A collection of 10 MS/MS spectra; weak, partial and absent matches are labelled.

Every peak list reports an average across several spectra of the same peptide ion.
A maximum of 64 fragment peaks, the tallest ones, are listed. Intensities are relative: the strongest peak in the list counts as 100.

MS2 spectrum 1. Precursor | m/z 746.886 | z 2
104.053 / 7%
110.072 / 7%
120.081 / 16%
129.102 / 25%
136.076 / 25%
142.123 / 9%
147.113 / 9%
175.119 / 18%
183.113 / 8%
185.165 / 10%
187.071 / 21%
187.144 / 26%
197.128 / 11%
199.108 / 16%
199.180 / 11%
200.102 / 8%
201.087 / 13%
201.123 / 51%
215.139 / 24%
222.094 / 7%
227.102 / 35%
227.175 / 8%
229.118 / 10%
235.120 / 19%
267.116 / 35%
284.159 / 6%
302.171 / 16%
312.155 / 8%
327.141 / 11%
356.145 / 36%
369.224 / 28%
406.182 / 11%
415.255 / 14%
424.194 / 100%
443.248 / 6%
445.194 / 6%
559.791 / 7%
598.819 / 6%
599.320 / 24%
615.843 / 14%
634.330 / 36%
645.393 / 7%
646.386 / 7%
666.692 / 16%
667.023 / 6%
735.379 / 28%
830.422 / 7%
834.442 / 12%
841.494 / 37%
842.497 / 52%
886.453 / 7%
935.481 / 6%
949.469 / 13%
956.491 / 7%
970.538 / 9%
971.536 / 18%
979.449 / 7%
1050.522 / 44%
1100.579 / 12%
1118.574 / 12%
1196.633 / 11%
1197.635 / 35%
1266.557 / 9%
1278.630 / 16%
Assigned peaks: y3 +HNG at 327.141 | y4 +P at 424.194 | y6 +PI at 634.330 | y7 +T at 735.379 | y8 +V at 834.442 | y9 +D at 949.469 | y10 +T at 1050.522 | y12 +N[+0.9840]I at 1278.630 | b2 +IT at 215.139 | b4 +N[+0.9840]I at 443.248 | b9 at 956.491 | y4-H2O at 406.182 | b2-H2O at 197.128 | b3-H2O at 312.155 | a2 at 187.144 | a3 at 302.171 | a4 at 415.255 | internal-N[+0.9840]ITD at 445.194 | imm(H) at 110.072
Best hit: ITN[+0.9840]ITDVTPIPHNG
Match confidence: confident, 99%
Close rivals: none close

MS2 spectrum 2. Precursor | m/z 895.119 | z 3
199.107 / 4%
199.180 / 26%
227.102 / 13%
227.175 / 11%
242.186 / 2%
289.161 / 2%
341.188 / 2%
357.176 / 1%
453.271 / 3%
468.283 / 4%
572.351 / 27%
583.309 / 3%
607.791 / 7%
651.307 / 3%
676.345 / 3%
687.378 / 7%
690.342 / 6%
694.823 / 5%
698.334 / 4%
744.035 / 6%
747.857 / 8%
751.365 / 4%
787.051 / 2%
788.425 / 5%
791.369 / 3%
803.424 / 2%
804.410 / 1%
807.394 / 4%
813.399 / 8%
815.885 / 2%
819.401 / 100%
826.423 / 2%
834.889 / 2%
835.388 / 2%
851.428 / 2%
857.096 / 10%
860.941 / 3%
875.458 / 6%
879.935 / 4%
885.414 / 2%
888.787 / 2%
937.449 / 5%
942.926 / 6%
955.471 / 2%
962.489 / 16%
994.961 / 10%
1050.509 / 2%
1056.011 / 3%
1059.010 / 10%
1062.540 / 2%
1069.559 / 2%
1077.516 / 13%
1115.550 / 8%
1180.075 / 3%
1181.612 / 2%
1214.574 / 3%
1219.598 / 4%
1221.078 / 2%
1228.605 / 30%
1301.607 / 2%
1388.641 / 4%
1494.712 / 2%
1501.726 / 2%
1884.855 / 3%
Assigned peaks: b2 +IL at 227.175 | b4 +PE at 453.271 | b14(2+) at 803.424 | b15(2+) +D at 860.941 | b19(2+) at 1056.011 | a2 at 199.180
Best hit: ILPELKDDKEISSHDSSTN[+0.9840]GLIN[+0.9840]R
Match confidence: fairly confident, 90%
Close rivals: none close

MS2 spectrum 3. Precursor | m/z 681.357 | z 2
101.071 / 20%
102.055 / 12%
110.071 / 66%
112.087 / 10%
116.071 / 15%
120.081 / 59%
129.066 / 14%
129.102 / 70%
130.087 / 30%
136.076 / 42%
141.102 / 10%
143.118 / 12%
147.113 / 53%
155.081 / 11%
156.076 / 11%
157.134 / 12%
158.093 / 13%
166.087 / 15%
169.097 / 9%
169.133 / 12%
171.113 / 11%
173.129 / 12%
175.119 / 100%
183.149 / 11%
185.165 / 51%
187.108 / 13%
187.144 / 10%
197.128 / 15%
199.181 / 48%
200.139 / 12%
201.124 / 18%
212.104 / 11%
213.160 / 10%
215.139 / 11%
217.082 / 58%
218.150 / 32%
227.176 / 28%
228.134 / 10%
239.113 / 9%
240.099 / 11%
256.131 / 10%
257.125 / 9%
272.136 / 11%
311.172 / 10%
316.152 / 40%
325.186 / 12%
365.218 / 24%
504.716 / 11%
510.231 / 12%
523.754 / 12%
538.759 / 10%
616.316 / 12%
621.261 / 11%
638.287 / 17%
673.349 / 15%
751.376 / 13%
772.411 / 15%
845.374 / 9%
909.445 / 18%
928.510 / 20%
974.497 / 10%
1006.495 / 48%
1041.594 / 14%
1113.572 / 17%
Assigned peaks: y1 +R at 175.119 | y4 +GYD at 510.231 | y5 +Q at 638.287 | y6 +L at 751.376 | y8 +GT at 909.445 | y9 +P at 1006.495 | b2 +IL at 227.176 | y1-NH3 at 158.093 | y2-H2O at 272.136 | y5-NH3 at 621.261 | a2 at 199.181 | internal-PGT at 256.131 | imm(Q) at 101.071 | imm(E) at 102.055 | imm(R-NH3) at 112.087 | imm(Y) at 136.076
Best hit: ILEPGTLQGYDR
Match confidence: confident, 99%
Close rivals: none close

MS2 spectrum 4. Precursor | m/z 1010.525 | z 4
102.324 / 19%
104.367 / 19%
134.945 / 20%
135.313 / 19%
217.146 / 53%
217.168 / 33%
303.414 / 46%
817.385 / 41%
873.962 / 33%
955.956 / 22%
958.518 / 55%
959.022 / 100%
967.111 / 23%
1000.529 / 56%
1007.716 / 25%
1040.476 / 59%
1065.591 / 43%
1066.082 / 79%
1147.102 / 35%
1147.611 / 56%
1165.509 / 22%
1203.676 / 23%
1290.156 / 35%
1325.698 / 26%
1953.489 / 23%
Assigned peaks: y18(2+) at 958.518 | y20(2+) +LT at 1065.591 | y21(2+) +Y at 1147.102 | y22(2+) +L at 1203.676 | y29(3+) at 1000.529 | b9 at 1040.476 | b16(2+) at 817.385 | b17(2+) +L at 873.962 | b22(2+) at 1147.611 | y18(2+) iso1 at 959.022 | y20(2+) iso1 at 1066.082
Best hit: ILDAM[+15.9949]M[+15.9949]HPVPPGVAGDLYLTGIQLAQGYLGRPDLTASR
Match confidence: tentative, 60%
Close rivals: none close

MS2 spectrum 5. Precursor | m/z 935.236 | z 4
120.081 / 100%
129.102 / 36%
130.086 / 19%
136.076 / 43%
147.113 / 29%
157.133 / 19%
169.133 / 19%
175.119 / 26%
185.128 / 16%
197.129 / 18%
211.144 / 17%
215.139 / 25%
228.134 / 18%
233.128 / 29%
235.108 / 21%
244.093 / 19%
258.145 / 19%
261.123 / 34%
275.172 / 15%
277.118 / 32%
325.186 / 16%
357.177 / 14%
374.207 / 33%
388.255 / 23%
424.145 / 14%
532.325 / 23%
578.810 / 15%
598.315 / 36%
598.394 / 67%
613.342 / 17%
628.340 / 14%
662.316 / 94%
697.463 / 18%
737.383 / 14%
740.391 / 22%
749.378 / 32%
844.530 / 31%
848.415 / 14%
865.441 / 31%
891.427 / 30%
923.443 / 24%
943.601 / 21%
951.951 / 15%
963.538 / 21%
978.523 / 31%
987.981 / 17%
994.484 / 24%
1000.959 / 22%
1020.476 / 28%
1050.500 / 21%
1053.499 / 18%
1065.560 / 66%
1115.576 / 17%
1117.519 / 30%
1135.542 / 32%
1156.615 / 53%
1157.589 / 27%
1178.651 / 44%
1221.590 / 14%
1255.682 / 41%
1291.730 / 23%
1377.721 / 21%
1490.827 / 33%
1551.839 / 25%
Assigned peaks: y1 +K at 147.113 | y6 at 662.316 | y8 +TQ at 891.427 | y9 +E at 1020.476 | b2 +IA at 185.128 | b6 at 613.342 | b10 at 963.538 | b13 +WID at 1377.721 | b14 +I at 1490.827 | y1-H2O at 129.102 | y1-NH3 at 130.086 | y2-H2O at 258.145 | y6-CH4SO at 598.315 | b14-NH3(2+) at 737.383 | b22-NH3(2+) at 1156.615 | a2 at 157.133 | imm(F) at 120.081
Best hit: IAQSGRPGPVWIDIPKDVQTAVFEIETQPAM[+15.9949]AEK
Match confidence: fairly confident, 90%
Close rivals: none close

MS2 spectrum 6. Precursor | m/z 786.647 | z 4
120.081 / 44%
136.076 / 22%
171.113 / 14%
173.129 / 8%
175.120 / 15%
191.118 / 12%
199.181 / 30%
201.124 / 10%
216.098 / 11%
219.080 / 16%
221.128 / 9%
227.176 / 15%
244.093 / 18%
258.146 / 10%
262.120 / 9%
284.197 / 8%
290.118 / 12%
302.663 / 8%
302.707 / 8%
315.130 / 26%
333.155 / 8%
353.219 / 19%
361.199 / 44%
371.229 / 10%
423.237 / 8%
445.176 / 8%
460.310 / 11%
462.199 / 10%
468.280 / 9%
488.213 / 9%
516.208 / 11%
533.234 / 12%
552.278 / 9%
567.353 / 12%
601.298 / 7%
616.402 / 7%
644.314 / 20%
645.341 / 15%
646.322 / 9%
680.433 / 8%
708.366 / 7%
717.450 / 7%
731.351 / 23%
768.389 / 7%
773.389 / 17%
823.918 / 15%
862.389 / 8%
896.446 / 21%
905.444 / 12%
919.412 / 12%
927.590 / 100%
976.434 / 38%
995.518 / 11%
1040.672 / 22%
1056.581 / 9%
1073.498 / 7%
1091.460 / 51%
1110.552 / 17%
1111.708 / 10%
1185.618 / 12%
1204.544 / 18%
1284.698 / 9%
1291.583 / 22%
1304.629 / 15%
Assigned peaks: y1 +R at 175.120 | y3 +FT at 423.237 | y4 +E at 552.278 | y6 +GV at 708.366 | y8 +ST at 896.446 | y9 +V at 995.518 | y10 +D at 1110.552 | y12 +GH at 1304.629 | y15(2+) +GAI at 773.389 | y16(2+) +T at 823.918 | y17(2+) +Y at 905.444 | b2 +IL at 227.176 | b7-NH3 at 768.389 | a2 at 199.181 | internal-TGV at 258.146 | imm(F) at 120.081 | imm(Y) at 136.076
Best hit: ILTNQTNLTSTFYTGAIGHDVSTGVEFTR
Match confidence: fairly confident, 90%
Close rivals: none close

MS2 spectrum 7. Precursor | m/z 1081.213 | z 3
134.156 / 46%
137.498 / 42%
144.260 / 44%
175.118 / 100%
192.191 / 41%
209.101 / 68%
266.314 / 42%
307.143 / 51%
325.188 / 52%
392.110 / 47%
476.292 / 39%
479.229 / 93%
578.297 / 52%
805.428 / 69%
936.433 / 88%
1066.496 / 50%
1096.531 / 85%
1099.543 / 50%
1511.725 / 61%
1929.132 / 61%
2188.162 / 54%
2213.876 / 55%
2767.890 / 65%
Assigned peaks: y2 +C[+57.0215]K at 307.143 | y4 +TA at 479.229 | y5 +V at 578.297 | y11 at 1096.531 | y16 at 1511.725 | b10 at 936.433 | internal-PPAPL at 476.292
Best hit: KDPGSDAPPAPLN[+0.9840]SVGILGGGLMGGGIAYVTAC[+57.0215]K
Match confidence: tentative, 60%
Close rivals: none close

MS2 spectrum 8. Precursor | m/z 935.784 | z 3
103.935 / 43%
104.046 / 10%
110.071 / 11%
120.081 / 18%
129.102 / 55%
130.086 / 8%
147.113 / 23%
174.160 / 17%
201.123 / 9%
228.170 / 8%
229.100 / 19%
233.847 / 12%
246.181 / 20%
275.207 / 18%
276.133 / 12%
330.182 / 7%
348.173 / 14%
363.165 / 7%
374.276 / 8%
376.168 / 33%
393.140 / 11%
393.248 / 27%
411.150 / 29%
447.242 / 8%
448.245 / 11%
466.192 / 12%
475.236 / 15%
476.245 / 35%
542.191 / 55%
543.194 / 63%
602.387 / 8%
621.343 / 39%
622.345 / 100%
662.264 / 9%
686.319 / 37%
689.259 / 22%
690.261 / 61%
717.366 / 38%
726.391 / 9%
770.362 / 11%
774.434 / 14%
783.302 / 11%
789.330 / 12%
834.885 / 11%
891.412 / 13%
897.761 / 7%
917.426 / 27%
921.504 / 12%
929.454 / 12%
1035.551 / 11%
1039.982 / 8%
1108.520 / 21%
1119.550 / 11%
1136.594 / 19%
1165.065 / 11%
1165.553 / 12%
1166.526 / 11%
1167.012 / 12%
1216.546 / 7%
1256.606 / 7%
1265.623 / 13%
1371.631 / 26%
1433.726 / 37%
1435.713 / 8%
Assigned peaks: y1 +K at 147.113 | y2 +K at 275.207 | y3 +V at 374.276 | y5 +EV at 602.387 | y7 +GD at 774.434 | y8 +F at 921.504 | y20(2+) at 1165.553 | b2 +IS at 201.123 | b4 +FQ at 476.245 | b6 +IH at 726.391 | b9 +TYE at 1119.550 | b10 +H at 1256.606 | b11 +D at 1371.631 | b11(2+) at 686.319 | b13(2+) +PA at 770.362 | b14(2+) +E at 834.885 | b20(2+) at 1167.012 | b21(2+) +V at 1216.546 | y1-H2O at 129.102 | y1-NH3 at 130.086 | b3-H2O at 330.182 | internal-SFQ at 363.165 | imm(H) at 110.071 | imm(F) at 120.081
Best hit: ISFQIHTYEHDPAETN[+0.9840]FGDEVVKK
Match confidence: fairly confident, 90%
Close rivals: ISFQ[+0.9840]IHTYEHDPAETNFGDEVVKK, doubtful, 10%

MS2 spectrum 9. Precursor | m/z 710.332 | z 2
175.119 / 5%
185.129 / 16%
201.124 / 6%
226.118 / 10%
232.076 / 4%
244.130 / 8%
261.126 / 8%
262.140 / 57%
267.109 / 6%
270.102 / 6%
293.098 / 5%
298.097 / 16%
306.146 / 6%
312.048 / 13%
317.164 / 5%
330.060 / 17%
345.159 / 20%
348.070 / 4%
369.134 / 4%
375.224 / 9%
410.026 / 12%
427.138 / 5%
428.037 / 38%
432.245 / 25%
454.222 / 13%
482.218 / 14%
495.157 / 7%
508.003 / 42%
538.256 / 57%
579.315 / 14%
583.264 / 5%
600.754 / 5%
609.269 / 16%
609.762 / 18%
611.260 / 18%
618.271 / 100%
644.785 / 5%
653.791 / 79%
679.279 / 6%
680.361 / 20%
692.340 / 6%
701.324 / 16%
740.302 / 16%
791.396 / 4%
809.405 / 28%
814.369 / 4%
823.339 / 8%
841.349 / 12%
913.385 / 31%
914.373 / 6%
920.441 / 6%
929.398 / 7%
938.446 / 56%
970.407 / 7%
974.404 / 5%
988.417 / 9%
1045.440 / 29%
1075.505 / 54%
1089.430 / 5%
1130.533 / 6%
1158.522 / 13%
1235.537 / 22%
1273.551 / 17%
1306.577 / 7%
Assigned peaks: y2 +DK at 262.140 | y3 +L at 375.224 | y4 +G at 432.245 | y5 +F at 579.315 | y6 +T at 680.361 | y7 +E at 809.405 | y8 +E at 938.446 | y9 +H at 1075.505 | y9(2+) at 538.256 | y10 +C[+57.0215] at 1235.537 | y10(2+) at 618.271 | y11 +A at 1306.577 | y11(2+) at 653.791 | b2 +IA at 185.129 | b3 +C[+57.0215] at 345.159 | b4 +H at 482.218 | b5 +E at 611.260 | b6 +E at 740.302 | b7 +T at 841.349 | b8 +F at 988.417 | b9 +G at 1045.440 | b10 +L at 1158.522 | b11 +D at 1273.551 | y2-H2O at 244.130 | y7-H2O at 791.396 | y8-H2O at 920.441 | y10-H2O(2+) at 609.269 | y10-NH3(2+) at 609.762 | y11-H2O(2+) at 644.785 | b7-H2O at 823.339 | b8-H2O at 970.407 | a3 at 317.164 | a4 at 454.222 | a5 at 583.264 | a10 at 1130.533 | precursor-H2O(2+) at 701.324 | internal-AC[+57.0215] at 232.076 | internal-HE at 267.109 | internal-C[+57.0215]H-CO at 270.102 | internal-C[+57.0215]H at 298.097 | internal-TFG at 306.146 | internal-AC[+57.0215]H at 369.134 | internal-C[+57.0215]HE at 427.138
Best hit: IAC[+57.0215]HEETFGLDK
Match confidence: confident, 99%
Close rivals: none close

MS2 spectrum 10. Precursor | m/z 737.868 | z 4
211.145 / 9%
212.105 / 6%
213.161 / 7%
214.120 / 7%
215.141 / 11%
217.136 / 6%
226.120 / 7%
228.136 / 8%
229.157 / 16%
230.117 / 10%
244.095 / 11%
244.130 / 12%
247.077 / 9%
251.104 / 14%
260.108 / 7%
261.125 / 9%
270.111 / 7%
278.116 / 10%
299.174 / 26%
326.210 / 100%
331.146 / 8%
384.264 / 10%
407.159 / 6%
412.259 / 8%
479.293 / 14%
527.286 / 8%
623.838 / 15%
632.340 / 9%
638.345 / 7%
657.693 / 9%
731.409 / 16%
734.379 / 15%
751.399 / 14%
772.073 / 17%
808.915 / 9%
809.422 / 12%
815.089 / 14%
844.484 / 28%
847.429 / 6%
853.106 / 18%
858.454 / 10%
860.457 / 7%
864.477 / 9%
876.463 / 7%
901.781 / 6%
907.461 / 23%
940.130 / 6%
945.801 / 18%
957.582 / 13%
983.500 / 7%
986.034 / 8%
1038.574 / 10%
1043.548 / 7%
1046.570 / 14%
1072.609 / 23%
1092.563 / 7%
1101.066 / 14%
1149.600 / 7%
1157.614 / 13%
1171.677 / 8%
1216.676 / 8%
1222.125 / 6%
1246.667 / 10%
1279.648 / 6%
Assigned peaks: y6 at 731.409 | y8 +IL at 957.582 | y8(2+) at 479.293 | y9 +D at 1072.609 | y10 +V at 1171.677 | y17(2+) at 986.034 | y17(3+) at 657.693 | y18(2+) +D at 1043.548 | y19(2+) +D at 1101.066 | y19(3+) at 734.379 | y20(2+) +I at 1157.614 | y20(3+) at 772.073 | y21(2+) +E at 1222.125 | y21(3+) at 815.089 | y22(3+) +N at 853.106 | y23(3+) +Y at 907.461 | y24(3+) +D at 945.801 | y19-NH3(2+) at 1092.563 | precursor(3+) at 983.500 | internal-YNE at 407.159
Best hit: IDYNEIDDNRVTAEEVDILLREGEK
Match confidence: confident, 99%
Close rivals: none close

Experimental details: Material from Escherichia coli was analysed. Fragmentation mode: HCD.